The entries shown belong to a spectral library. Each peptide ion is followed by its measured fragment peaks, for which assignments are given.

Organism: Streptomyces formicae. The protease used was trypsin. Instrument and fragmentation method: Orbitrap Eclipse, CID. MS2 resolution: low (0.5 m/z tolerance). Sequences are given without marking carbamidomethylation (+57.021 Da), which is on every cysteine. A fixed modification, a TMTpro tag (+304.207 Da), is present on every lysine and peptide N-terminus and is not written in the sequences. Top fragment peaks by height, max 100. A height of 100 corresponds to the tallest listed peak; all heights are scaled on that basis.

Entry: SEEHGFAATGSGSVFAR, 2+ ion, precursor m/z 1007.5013
m=392.25 i=6 (b1+)
m=393.21 i=4 (y3+)
m=493.31 i=5 (a2+)
m=521.25 i=21 (b2+)
m=622.37 i=7 (a3+)
m=636.32 i=8 (y6+)
m=650.35 i=46 (b3+)
m=653.31 i=3
m=723.35 i=8 (y7+)
m=752.92 i=7
m=759.44 i=16 (a4+)
m=780.39 i=25 (y8+)
m=787.37 i=52 (b4+)
m=802.30 i=9
m=802.67 i=6
m=811.33 i=4
m=844.38 i=20 (b5+)
m=863.45 i=3 (y9-H2O+)
m=870.99 i=4
m=881.50 i=33 (y9+)
m=884.99 i=9 (b15++)
m=920.51 i=13 (b16++)
m=929.39 i=4
m=952.50 i=41 (y10+)
m=959.86 i=3
m=963.48 i=17 (a6+)
m=968.41 i=4
m=971.30 i=4
m=972.43 i=6
m=976.35 i=9
m=976.89 i=3
m=977.53 i=11
m=980.53 i=9
m=983.48 i=10
m=985.36 i=11
m=985.88 i=4
m=986.40 i=6
m=988.00 i=3
m=988.44 i=3
m=989.10 i=4
m=989.60 i=66
m=990.56 i=6
m=991.47 i=33 (b6+)
m=992.50 i=10 (b6+ 13C)
m=998.52 i=28 (p-H2O++)
m=999.03 i=6
m=1023.50 i=40 (y11+)
m=1024.50 i=6 (y11+ 13C)
m=1062.49 i=35 (b7+)
m=1133.58 i=28 (b8+)
m=1134.64 i=3 (b8+ 13C)
m=1170.58 i=24 (y12+)
m=1171.59 i=3 (y12+ 13C)
m=1190.53 i=5
m=1209.57 i=5 (y13-H2O+)
m=1216.57 i=16 (b9-H2O+)
m=1227.64 i=100 (y13+)
m=1228.68 i=19 (y13+ 13C)
m=1234.61 i=10 (b9+)
m=1279.05 i=3
m=1291.65 i=5 (b10+)
m=1346.68 i=5 (y14-H2O+)
m=1360.61 i=10 (b11-H2O+)
m=1361.56 i=6 (b11-H2O+ 13C)
m=1364.68 i=100 (y14+)
m=1365.62 i=19 (y14+ 13C)
m=1378.60 i=4 (b11+)
m=1435.63 i=4 (b12+)
m=1475.67 i=6 (y15-H2O+)
m=1493.73 i=44 (y15+)
m=1494.69 i=6
m=1504.72 i=3 (b13-H2O+)
m=1603.69 i=4 (b14-H2O+)
m=1604.82 i=4
m=1621.68 i=4 (b14+)
m=1622.75 i=22 (y16+)
m=1623.72 i=5 (y16+ 13C)
m=1709.83 i=10
m=1768.78 i=4 (b15+)
m=1782.71 i=6
m=1784.80 i=14
m=1821.89 i=3 (b16-H2O+)
m=1835.85 i=8
m=1836.79 i=4
m=1838.78 i=8
m=1839.83 i=20 (b16+)
m=1840.81 i=11 (b16+ 13C)
m=1841.79 i=6
m=1852.81 i=10
m=1853.35 i=3
m=1853.87 i=78
m=1854.86 i=24
m=1855.81 i=26
m=1856.86 i=59
m=1857.83 i=39
m=1858.83 i=44
m=1859.81 i=37
m=1860.33 i=5
m=1860.86 i=5
m=1882.78 i=5
Assignment confidence: very high